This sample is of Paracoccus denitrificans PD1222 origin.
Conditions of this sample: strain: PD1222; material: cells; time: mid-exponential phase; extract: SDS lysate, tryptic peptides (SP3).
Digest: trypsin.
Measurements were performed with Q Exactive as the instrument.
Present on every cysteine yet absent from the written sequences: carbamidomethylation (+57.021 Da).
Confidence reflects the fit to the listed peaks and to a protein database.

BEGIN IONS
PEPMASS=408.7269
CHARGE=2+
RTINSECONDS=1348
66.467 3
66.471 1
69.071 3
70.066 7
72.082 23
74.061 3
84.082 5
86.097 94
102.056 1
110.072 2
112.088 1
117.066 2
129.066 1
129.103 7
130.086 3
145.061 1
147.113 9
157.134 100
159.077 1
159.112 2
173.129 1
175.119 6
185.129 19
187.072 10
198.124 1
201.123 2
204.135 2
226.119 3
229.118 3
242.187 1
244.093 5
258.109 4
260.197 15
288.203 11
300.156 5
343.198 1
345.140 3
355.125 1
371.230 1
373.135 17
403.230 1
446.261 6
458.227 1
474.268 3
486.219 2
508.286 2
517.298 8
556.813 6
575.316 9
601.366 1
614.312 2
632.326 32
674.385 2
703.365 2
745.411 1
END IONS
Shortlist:
* AIDAGEIK 99%
Precursor mass error: +0.4 ppm
Intensity explained: 77%
Bond coverage: 6 of 7
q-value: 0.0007
Peak labels: 84.08 is K-NH3 immonium, 86.10 is L/I immonium, 102.06 is E immonium, 129.07 is internal AG, 129.10 is y1-H2O, 130.09 is y1-NH3, 147.11 is y1, 157.13 is a2, 159.08 is internal DA-CO, 185.13 is b2, 187.07 is internal DA, 201.12 is internal ID-CO, 229.12 is internal ID, 242.19 is y2-H2O, 244.09 is internal DAG, 258.11 is internal AGE, 260.20 is y2, 300.16 is b3, 371.23 is y3-H2O, 373.14 is internal DAGE, 446.26 is y4, 517.30 is y5, 614.31 is y6-H2O, 632.33 is y6, 745.41 is y7
Likely co-fragmented peptide: GSVTADLR [z=2] - 145.06 is b2, 175.12 is y1, 288.20 is y2, 403.23 is y3, 474.27 is y4, 575.32 is y5, 674.39 is y6